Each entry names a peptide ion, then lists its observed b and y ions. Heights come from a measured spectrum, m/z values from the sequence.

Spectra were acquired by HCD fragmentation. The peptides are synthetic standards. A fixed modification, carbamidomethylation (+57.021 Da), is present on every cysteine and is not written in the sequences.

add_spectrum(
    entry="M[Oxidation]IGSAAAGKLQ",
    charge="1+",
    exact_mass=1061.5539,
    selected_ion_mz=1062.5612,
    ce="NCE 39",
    Mz=np.array([147.076, 260.160, 261.127, 318.148, 388.255, 405.180, 445.277, 476.217, 516.314, 547.254, 587.351, 658.388, 802.442, 915.526]),
    abundance=np.array([46, 78, 100, 64, 53, 23, 53, 11, 29, 10, 13, 3, 9, 5]),
    ion=["y(1)", "y(2)", "b(2)", "b(3)", "y(3)", "b(4)", "y(4)", "b(5)", "y(5)", "b(6)", "y(6)", "y(7)", "y(9)", "y(10)"]
)

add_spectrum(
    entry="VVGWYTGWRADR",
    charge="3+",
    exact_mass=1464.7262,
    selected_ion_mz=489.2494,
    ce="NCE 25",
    Mz=np.array([175.119, 199.144, 512.752, 605.791, 634.302, 683.836]),
    abundance=np.array([2, 8, 6, 5, 100, 13]),
    ion=["y(1)", "b(2)", "y(8)²⁺", "y(9)²⁺", "y(10)²⁺", "y(11)²⁺"]
)

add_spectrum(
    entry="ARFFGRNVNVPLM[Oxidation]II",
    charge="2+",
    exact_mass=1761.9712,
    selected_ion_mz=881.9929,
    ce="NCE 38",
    Mz=np.array([132.102, 228.146, 245.186, 375.214, 392.221, 425.228, 474.762, 522.282, 531.783, 579.304, 581.317, 602.358, 629.844, 686.386, 735.405, 759.904, 815.470, 948.516, 1062.559, 1161.628, 1258.680]),
    abundance=np.array([7, 45, 27, 7, 9, 21, 7, 11, 100, 11, 45, 14, 71, 89, 9, 20, 16, 5, 16, 14, 4]),
    ion=["y(1)", "b(2)", "y(2)", "b(3)", "y(3)", "b(7)²⁺", "b(8)²⁺", "b(4)", "b(9)²⁺", "b(5)", "b(10)²⁺", "y(5)", "b(11)²⁺", "b(12)²⁺", "b(6)", "b(13)²⁺", "y(7)", "b(8)", "b(9)", "b(10)", "b(11)"]
)

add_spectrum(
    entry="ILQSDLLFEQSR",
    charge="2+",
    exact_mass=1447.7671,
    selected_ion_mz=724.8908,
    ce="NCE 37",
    Mz=np.array([175.119, 227.175, 262.151, 355.234, 390.210, 519.252, 557.293, 666.321, 670.377, 779.405, 892.489, 1007.516, 1094.548, 1222.606, 1335.690]),
    abundance=np.array([23, 35, 16, 10, 43, 41, 8, 100, 2, 68, 65, 34, 83, 36, 7]),
    ion=["y(1)", "b(2)", "y(2)", "b(3)", "y(3)", "y(4)", "b(5)", "y(5)", "b(6)", "y(6)", "y(7)", "y(8)", "y(9)", "y(10)", "y(11)"]
)

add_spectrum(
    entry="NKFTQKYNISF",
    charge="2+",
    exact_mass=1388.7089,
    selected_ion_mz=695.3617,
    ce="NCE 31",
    Mz=np.array([166.086, 243.145, 253.118, 366.202, 390.214, 455.743, 491.261, 512.764, 569.306, 612.822, 619.320, 638.340, 747.415, 771.404, 899.462, 910.478, 1000.510, 1024.521, 1137.605, 1147.578]),
    abundance=np.array([38, 99, 100, 12, 88, 7, 27, 48, 43, 37, 32, 24, 19, 32, 20, 17, 57, 26, 31, 68]),
    ion=["y(1)", "b(2)", "y(2)", "y(3)", "b(3)", "b(7)²⁺", "b(4)", "b(8)²⁺", "b(9)²⁺", "b(10)²⁺", "b(5)", "y(10)²⁺", "b(6)", "y(6)", "y(7)", "b(7)", "y(8)", "b(8)", "b(9)", "y(9)"]
)

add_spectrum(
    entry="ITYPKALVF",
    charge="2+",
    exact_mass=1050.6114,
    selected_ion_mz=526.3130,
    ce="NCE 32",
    Mz=np.array([166.086, 215.139, 265.155, 337.715, 419.247, 577.371, 603.350, 674.424, 787.471, 837.487, 886.540, 938.535]),
    abundance=np.array([100, 45, 16, 5, 2, 10, 3, 96, 55, 55, 19, 20]),
    ion=["y(1)", "b(2)", "y(2)", "y(6)²⁺", "y(7)²⁺", "y(5)", "b(5)", "y(6)", "b(7)", "y(7)", "b(8)", "y(8)"]
)

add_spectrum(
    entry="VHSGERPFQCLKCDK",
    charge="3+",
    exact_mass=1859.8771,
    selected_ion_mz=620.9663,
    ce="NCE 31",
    Mz=np.array([147.113, 237.135, 262.140, 324.167, 422.170, 550.265, 598.284, 599.775, 676.334, 769.366, 800.380, 812.882, 823.380, 857.893, 881.412]),
    abundance=np.array([15, 59, 4, 6, 13, 4, 2, 4, 4, 17, 2, 100, 2, 2, 6]),
    ion=["y(1)", "b(2)", "y(2)", "b(3)", "y(3)", "y(4)", "y(9)²⁺", "b(10)²⁺", "y(10)²⁺", "y(12)²⁺", "b(13)²⁺", "y(13)²⁺", "y(6)", "b(14)²⁺", "y(14)²⁺"]
)

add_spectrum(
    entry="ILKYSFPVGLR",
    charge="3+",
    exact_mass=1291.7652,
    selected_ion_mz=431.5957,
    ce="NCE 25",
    Mz=np.array([175.119, 227.175, 271.176, 288.203, 344.711, 345.224, 376.721, 425.247, 444.293, 518.334, 533.806, 541.346, 590.348, 605.366, 688.414, 752.434, 775.446, 938.509]),
    abundance=np.array([6, 8, 96, 2, 2, 68, 4, 6, 49, 2, 22, 100, 13, 7, 3, 25, 6, 11]),
    ion=["y(1)", "b(2)", "y(5)²⁺", "y(2)", "y(6)²⁺", "y(3)", "b(6)²⁺", "b(7)²⁺", "y(4)", "b(4)", "y(9)²⁺", "y(5)", "y(10)²⁺", "b(5)", "y(6)", "b(6)", "y(7)", "y(8)"]
)

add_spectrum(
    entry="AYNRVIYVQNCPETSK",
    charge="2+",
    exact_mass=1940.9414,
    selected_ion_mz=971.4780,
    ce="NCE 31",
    Mz=np.array([147.113, 234.145, 335.193, 464.235, 505.252, 561.288, 604.320, 717.404, 721.319, 835.361, 880.468, 979.536, 1062.488, 1107.595, 1221.637, 1225.552, 1338.636, 1381.668]),
    abundance=np.array([26, 40, 73, 6, 27, 100, 18, 65, 24, 20, 47, 50, 14, 31, 25, 13, 8, 27]),
    ion=["y(1)", "y(2)", "y(3)", "y(4)", "b(4)", "y(5)", "b(5)", "b(6)", "y(6)", "y(7)", "b(7)", "b(8)", "y(9)", "b(9)", "b(10)", "y(10)", "y(11)", "b(11)"]
)